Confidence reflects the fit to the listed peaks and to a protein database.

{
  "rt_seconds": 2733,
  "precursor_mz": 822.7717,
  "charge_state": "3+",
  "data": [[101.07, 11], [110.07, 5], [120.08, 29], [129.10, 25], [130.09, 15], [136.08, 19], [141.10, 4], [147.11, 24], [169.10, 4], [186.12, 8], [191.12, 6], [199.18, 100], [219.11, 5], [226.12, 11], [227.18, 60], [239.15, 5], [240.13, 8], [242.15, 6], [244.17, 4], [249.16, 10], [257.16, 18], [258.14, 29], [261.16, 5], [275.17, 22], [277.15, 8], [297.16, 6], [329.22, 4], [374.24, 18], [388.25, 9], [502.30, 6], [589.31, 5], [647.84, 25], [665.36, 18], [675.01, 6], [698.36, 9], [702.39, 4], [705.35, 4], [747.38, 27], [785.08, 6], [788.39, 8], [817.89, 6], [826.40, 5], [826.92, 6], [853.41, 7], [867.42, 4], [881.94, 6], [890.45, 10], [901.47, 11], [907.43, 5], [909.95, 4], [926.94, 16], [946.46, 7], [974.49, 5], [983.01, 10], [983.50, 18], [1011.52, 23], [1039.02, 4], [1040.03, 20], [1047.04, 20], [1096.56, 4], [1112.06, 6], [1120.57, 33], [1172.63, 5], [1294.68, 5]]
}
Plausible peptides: {"LIFAGK[+57.0215]QLEDGRTLSDYNIQK": 0.70}
Measured neutral mass: 2465.293 Da
Annotated peaks: y(1) 147.11 | y(2) 275.17 | y(3) 388.25 | y(5) 665.36 | y(7) 867.42 | y(11) 1294.68 | y(11)²⁺ 647.84 | y(12)²⁺ 705.35 | y(15)²⁺ 890.45 | y(17)²⁺ 1011.52 | y(18)²⁺ 1047.04 | y(18)³⁺ 698.36 | y(19)²⁺ 1120.57 | y(19)³⁺ 747.38 | y(20)³⁺ 785.08 | b(2) 227.18 | b(3) 374.24 | b(5) 502.30 | b(10) 1172.63 | b(16)²⁺ 901.47 | b(17)²⁺ 983.01 | b(18)²⁺ 1040.03 | b(19)²⁺ 1096.56 | y(1)-H2O 129.10 | y(1)-NH3 130.09 | y(2)-H2O 257.16 | y(2)-NH3 258.14 | y(15)-NH3²⁺ 881.94 | y(19)-NH3²⁺ 1112.06 | b(17)-NH3²⁺ 974.49 | a(2) 199.18 | int. FA-CO 191.12 | int. FA 219.11 | int. QL 242.15 | int. IF 261.16 | Imm-Q 101.07 | Imm-F 120.08 | Imm-Y 136.08

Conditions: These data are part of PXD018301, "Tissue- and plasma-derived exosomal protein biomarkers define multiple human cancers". The study's record names Homo sapiens and Mus musculus. Conditions of this sample: strain: 4T1 (breast cancer cell line); material: exosomes from cell culture supernatant; extract: sequential ultracentrifugation, tryptic digest. The protease here was trypsin. Fragmentation: HCD.